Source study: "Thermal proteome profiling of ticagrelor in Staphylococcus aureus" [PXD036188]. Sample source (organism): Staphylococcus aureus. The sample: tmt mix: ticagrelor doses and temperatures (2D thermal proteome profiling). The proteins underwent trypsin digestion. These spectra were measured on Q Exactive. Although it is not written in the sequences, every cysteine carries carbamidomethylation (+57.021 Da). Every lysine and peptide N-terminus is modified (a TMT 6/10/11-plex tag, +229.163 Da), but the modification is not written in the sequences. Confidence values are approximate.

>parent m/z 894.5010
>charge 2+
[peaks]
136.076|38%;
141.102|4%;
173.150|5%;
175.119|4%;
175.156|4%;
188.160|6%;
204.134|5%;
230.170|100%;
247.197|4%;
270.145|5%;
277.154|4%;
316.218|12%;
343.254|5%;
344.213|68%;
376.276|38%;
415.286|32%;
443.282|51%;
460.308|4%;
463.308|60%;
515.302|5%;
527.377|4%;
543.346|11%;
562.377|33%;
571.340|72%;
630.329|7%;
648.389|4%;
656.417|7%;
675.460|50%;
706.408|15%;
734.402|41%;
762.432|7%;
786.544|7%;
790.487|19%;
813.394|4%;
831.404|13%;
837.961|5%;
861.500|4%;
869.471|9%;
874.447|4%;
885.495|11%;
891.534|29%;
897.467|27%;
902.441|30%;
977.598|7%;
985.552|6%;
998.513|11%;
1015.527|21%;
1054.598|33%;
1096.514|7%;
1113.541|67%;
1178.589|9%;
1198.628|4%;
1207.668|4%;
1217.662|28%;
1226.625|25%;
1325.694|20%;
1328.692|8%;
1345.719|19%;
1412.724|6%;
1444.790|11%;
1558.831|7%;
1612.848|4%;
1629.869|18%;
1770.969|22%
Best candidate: NVQYYTDIVSK
ID confidence: very strong, 99%
Modified residues: only the fixed ones; Cleavages seen: 10 of 10; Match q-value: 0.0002
Fragment assignments:
  376.28 y1
  463.31 y2
  562.38 y3
  675.46 y4
  790.49 y5
  891.53 y6
  1054.60 y7
  1217.66 y8
  1345.72 y9
  1444.79 y10
  344.21 b1
  443.28 b2
  571.34 b3
  734.40 b4
  897.47 b5
  998.51 b6
  1113.54 b7
  1226.63 b8
  1325.69 b9
  1412.72 b10
  1328.69 y9-NH3
  1096.51 b7-NH3
  316.22 a1
  415.29 a2
  543.35 a3
  706.41 a4
  869.47 a5
  1198.63 a8
  885.50 parent-H2O^2
  136.08 immonium Y
  230.17 whole tag